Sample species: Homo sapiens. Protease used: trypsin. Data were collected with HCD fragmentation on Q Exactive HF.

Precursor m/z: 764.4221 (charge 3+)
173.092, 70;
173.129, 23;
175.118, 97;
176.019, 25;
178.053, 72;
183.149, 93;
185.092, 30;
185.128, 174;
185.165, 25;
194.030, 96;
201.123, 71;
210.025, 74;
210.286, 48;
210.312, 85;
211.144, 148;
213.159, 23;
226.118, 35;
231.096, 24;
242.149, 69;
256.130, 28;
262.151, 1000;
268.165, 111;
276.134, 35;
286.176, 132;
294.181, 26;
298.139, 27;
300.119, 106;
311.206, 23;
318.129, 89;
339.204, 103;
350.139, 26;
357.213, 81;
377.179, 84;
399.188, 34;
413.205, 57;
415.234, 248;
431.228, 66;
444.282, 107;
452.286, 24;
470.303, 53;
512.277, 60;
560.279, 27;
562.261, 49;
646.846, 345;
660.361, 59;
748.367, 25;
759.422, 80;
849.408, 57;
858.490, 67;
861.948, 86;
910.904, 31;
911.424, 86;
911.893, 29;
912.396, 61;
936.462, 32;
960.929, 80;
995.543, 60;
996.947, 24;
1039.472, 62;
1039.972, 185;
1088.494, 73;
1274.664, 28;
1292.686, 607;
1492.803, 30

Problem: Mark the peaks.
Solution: 444.282 (y4), 660.361 (y6 +TD), 759.422 (y7 +V), 858.490 (y8 +V), 995.543 (y9 +H), 1292.686 (y12 +PAE), 646.846 (y12++), 1492.803 (y14 +SI), 861.948 (y16++ +TE), 185.128 (b2 +LA), 286.176 (b3 +T), 357.213 (b4 +A), 470.303 (b5 +L), 1274.664 (y12-H2O), 268.165 (b3-H2O), 339.204 (b4-H2O), 452.286 (b5-H2O), 298.139 (int(PAE)), 300.119 (int(DSP)), 318.129 (int(TES)), 413.205 (int(DSPI))

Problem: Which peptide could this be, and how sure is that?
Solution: LATALVTESIPAEHVVTDSPIK
Confidence in the match: firm

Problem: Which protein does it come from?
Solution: Versican core protein (VCAN, P13611), residues 2207 to 2228.